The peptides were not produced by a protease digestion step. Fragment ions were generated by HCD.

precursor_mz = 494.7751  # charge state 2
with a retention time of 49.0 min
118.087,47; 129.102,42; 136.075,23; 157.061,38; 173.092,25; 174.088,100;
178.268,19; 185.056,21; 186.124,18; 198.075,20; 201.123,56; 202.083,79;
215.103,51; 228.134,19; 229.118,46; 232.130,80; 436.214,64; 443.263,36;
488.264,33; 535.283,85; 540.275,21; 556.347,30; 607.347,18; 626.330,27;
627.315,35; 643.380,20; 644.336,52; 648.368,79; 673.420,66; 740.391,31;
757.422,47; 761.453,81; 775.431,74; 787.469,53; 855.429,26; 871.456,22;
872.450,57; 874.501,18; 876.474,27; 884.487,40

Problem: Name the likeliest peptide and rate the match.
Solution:
  NSNSKILNV	99%

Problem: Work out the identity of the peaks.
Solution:
118.087,y1
174.088,a2
185.056,b2-17
202.083,b2
215.103,y2-17
228.134,int(LN)
232.130,y2
443.263,int(NSKI)
626.330,b6-18
627.315,b6-17
644.336,b6
673.420,y6
740.391,b7-17
757.422,b7
787.469,y7
874.501,y8

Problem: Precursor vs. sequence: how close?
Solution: The m/z calculates to 494.7747, so the error is +0.7 ppm.

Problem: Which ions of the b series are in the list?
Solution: b2, b6 and b7.